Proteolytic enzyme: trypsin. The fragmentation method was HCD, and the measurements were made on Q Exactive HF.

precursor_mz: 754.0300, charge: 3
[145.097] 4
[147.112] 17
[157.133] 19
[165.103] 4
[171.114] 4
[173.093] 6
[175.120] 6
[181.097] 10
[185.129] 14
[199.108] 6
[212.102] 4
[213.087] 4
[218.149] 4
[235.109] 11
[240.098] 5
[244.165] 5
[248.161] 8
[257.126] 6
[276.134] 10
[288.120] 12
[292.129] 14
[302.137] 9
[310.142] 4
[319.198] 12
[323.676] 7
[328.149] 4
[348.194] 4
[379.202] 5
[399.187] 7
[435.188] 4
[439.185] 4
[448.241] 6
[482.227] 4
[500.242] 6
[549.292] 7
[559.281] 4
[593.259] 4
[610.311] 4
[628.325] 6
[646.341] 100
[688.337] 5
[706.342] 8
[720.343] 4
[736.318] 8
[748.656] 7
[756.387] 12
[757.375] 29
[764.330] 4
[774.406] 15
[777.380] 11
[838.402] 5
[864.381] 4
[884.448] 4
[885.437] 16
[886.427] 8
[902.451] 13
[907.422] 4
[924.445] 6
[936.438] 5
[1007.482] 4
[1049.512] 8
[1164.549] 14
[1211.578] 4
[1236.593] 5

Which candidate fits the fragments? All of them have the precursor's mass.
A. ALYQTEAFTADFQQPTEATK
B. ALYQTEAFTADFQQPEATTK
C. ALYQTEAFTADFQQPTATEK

ALYQTEAFTADFQQPTEATK, labeled A. Series b and y, matched ions: 17 for A, 15 for B and 15 for C.

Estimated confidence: 0.99
Assignments: 145.097 internal TA-CO, 147.112 y1, 157.133 a2, 171.114 internal PT-CO, 173.093 internal TA, 181.097 internal PT-H2O, 185.129 b2, 199.108 internal PT, 248.161 y2, 257.126 internal QQ, 276.134 internal FQ, 288.120 internal TAD, 292.129 internal YQ, 302.137 internal TEA, 310.142 internal PTE-H2O, 319.198 y3, 323.676 y6²⁺, 328.149 internal PTE, 348.194 b3, 399.187 internal PTEA, 435.188 internal FTAD, 448.241 y4, 549.292 y5, 559.281 b5-H2O, 628.325 y6-H2O, 646.341 y6, 688.337 b6-H2O, 706.342 b6, 756.387 y7-H2O, 757.375 y7-NH3, 774.406 y7, 777.380 b7, 884.448 y8-H2O, 885.437 y8-NH3, 902.451 y8, 907.422 b8-NH3, 924.445 b8, 1007.482 b9-H2O, 1049.512 y9, 1164.549 y10, 1211.578 b11